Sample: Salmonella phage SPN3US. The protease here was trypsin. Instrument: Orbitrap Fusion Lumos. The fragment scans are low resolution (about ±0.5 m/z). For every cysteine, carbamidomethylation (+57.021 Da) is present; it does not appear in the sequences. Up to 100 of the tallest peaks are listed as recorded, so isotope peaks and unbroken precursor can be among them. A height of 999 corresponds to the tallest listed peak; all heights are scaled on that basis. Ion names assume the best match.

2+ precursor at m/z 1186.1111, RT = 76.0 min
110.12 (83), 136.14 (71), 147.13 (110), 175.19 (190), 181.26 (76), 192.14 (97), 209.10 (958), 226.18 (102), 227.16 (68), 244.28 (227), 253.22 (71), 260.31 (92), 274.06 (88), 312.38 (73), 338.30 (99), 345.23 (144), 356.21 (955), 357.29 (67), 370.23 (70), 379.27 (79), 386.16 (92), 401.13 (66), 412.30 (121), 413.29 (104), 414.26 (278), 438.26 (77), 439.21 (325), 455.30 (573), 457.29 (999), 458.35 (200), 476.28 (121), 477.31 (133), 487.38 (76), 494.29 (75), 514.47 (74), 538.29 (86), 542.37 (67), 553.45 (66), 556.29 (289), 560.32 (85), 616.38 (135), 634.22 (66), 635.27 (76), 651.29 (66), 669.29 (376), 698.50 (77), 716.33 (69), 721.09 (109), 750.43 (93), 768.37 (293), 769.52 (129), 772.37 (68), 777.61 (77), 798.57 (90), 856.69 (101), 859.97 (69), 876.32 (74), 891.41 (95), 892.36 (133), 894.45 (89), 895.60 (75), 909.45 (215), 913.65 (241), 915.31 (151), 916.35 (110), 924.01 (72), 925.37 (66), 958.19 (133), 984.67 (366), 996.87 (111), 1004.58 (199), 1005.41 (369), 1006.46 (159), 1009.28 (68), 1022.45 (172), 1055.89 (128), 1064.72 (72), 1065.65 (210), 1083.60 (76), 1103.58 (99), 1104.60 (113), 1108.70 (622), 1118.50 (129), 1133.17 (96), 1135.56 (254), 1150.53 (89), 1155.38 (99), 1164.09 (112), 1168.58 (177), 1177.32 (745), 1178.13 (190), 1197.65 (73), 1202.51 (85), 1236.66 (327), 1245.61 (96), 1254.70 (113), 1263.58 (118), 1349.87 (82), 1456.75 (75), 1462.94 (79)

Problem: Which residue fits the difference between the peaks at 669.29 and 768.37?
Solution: Subtraction gives 99.08, which matches the residue mass of valine (V) (99.07).

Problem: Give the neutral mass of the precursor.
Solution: From (m/z − 1.00728) × 2 we get 2370.208 Da.

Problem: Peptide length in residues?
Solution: Residues: 23.

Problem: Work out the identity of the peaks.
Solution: 175.19 (y1), 345.23 (y3), 458.35 (y4), 913.65 (y9), 984.67 (y10), 1083.60 (y11), 542.37 (y11^2), 1197.65 (y12), 1254.70 (y13), 1456.75 (y15), 909.45 (y18^2), 958.19 (y19^2), 1150.53 (y22^2), 209.10 (b2), 356.21 (b3), 457.29 (b4), 669.29 (b6), 768.37 (b7), 1065.65 (y11-H2O), 338.30 (b3-H2O), 439.21 (b4-H2O), 651.29 (b6-H2O), 750.43 (b7-H2O), 181.26 (a2), 1177.32 (p-H2O^2), 110.12 (H immonium), 357.29 (b3 isotope), 769.52 (b7 isotope)

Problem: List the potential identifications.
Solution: AHFTPDVFTTGNVAGGQNVLAVR
Estimated confidence: very strong

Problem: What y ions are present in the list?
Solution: y1, y3, y4, y9, y10, y11, y12, y13, y15, y18, y19 and y22.

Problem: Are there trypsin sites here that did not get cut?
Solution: No missed sites.

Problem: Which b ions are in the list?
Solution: b2, b3, b4, b6 and b7.

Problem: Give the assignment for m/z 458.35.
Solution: m/z 458.35 represents y4, namely the last 4 residues (LAVR), charge 1+.